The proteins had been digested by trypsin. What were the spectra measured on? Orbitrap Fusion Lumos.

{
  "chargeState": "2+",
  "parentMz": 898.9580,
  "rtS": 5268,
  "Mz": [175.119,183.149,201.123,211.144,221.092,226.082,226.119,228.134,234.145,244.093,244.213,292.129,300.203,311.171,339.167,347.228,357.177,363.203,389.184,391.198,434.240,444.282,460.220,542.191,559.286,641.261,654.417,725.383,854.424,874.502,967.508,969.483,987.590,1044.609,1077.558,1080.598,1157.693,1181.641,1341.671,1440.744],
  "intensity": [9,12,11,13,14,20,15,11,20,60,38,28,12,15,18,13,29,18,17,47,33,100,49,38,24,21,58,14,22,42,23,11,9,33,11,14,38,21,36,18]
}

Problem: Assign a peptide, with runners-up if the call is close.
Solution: ENIVC(cam)TLIESGYASLK (98%)

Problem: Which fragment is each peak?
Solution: b(2)-H2O 226.082, b(2) 244.093, int(GYA) 292.129, b(3)-H2O 339.167, y(3) 347.228, b(3) 357.177, y(7) 725.383, y(8) 854.424, y(9) 967.508, y(10) 1080.598, y(11) 1181.641, y(12) 1341.671, y(13) 1440.744

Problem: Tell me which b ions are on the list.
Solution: b2 and b3.

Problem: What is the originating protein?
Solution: TNase-like domain-containing protein (EHI_005150, C4M0A8), residues 116 to 131.